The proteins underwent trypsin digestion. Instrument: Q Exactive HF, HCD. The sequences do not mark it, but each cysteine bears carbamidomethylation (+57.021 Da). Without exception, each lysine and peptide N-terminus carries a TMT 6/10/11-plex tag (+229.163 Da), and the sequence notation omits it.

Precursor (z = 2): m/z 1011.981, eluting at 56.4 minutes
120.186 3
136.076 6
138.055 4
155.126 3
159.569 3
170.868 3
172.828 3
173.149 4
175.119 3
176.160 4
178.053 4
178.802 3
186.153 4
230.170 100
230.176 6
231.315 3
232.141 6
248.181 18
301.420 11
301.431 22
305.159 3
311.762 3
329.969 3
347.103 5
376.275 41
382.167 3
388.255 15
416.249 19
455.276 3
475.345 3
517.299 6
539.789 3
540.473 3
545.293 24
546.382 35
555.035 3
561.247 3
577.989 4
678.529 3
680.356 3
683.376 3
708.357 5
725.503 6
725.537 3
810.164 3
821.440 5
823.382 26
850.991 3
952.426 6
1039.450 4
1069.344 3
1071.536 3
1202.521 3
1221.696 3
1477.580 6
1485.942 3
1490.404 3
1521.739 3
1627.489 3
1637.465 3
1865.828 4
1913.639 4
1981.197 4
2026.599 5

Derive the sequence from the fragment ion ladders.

Since the precursor at m/z 1011.981 has charge 2+, its neutral mass is 2021.947 Da.

y-ion series, C-terminus onward, starting at 19.018 (water plus a proton):
y1 376.275: +357.257 = K(+229.16)
y2 475.345: +99.070 = V
y3 546.382: +71.037 = A
y5 821.440: +275.058 = a gap that fits C(+57.02) + D (order open)
y7 1071.536: +250.096 = a gap that fits S + Y (order open)
Last y -> MH+ (whole peptide): 951.42 = an open gap

b series, read from the N-terminus, starting from a proton (1.007):
b1 416.249: +415.242 = W with the terminal +229.16
b2 545.293: +129.044 = E
b3 708.357: +163.064 = Y
b4 823.382: +115.025 = D
b5 952.426: +129.044 = E
b6 1039.450: +87.024 = S
b7 1202.521: +163.071 = Y
b9 1477.580: +275.059 = a gap that fits C(+57.02) + D (order open)
From the end of the b ladder to the whole peptide (MH+, less water): 527.36 = an open gap

That gives WEYDESY[275.059 Da]AVK; these steps do not settle the rest.

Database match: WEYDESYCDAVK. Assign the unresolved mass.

275.059 Da is C(cam)D, whose residues add up to 275.058.
Calculated mass 2021.945 Da; observed 2021.947 Da.

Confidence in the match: 0.99
Labelled peaks: [(136.08, "immonium Y"), (230.17, "intact tag"), (347.10, "internal CDA"), (376.28, "y1+"), (388.26, "a1+"), (416.25, "b1+"), (475.35, "y2+"), (517.30, "a2+"), (545.29, "b2+"), (546.38, "y3+"), (680.36, "a3+"), (708.36, "b3+"), (821.44, "y5+"), (823.38, "b4+"), (952.43, "b5+"), (1039.45, "b6+"), (1071.54, "y7+"), (1202.52, "b7+"), (1477.58, "b9+")]